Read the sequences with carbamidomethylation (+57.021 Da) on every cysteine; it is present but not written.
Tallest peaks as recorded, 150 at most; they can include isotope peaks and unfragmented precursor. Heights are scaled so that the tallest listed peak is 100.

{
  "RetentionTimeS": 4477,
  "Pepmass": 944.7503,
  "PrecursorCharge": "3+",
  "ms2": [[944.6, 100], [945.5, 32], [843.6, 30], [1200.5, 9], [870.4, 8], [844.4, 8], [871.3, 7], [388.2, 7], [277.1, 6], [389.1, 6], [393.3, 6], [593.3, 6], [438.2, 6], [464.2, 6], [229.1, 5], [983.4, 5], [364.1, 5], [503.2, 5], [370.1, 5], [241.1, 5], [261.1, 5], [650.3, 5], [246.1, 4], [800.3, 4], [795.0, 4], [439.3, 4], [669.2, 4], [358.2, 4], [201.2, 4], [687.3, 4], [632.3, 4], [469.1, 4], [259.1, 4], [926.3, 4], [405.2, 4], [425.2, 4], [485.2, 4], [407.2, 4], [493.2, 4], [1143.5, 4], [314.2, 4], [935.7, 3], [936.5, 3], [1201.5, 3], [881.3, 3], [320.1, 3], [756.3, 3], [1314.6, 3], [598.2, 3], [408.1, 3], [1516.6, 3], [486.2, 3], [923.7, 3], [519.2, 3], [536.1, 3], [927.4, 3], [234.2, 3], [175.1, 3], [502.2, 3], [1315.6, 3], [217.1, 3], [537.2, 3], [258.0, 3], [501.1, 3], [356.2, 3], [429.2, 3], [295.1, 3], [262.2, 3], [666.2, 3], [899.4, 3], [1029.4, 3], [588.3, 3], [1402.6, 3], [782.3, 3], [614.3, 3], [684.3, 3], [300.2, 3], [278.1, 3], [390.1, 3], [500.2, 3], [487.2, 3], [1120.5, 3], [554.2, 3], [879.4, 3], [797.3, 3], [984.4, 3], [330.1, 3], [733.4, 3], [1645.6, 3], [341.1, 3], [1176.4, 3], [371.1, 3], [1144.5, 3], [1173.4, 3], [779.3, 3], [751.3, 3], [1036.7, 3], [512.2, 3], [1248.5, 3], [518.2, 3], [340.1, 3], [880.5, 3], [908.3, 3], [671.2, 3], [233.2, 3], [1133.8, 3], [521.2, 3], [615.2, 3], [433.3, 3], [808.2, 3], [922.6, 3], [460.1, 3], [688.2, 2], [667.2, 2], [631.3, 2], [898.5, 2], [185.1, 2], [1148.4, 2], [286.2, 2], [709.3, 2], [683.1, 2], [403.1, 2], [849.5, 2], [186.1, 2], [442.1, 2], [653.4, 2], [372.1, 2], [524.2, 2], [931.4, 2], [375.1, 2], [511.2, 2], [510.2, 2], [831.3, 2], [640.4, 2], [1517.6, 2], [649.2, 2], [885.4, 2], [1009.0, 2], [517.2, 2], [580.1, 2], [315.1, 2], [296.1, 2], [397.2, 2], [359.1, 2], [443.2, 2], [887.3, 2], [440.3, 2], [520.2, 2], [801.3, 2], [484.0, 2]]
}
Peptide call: EEEVEALMAGQEDSNGCINYEAFVK [0.99]
Modified residues: only the fixed ones | Molecular formula: C119H182N30O46S2 | Cleavages seen: 19 of 24 | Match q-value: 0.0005 | Protein's organism: Homo sapiens
Assigned peaks: 246.1 [y2] | 393.3 [y3] | 464.2 [y4] | 593.3 [y5] | 756.3 [y6] | 870.4 [y7] | 983.4 [y8] | 1143.5 [y9] | 1200.5 [y10] | 1314.6 [y11] | 1516.6 [y13] | 1645.6 [y14] | 887.3 [y15++] | 1173.4 [y21++] | 259.1 [b2] | 388.2 [b3] | 687.3 [b6] | 800.3 [b7] | 931.4 [b8] | 1120.5 [b20++] | 229.1 [y2-NH3] | 375.1 [y3-H2O] | 370.1 [b3-H2O] | 469.1 [b4-H2O] | 598.2 [b5-H2O] | 669.2 [b6-H2O] | 782.3 [b7-H2O] | 801.3 [b7 iso1] | 1144.5 [y9 iso1] | 1201.5 [y10 iso1] | 1315.6 [y11 iso1] | 1517.6 [y13 iso1]

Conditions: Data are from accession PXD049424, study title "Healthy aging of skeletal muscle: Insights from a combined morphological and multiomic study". Sample from Homo sapiens. Recorded for this sample: material: skeletal muscle biopsy; clinical group: healthy (no neuromuscular disorder); extract: whole tissue protein lysate, tryptic digest. Peptides were generated by digestion with trypsin. For these measurements the instrument was Orbitrap Fusion Lumos and fragmentation was done by HCD. Low-resolution MS/MS; allow 0.5 m/z on fragment masses.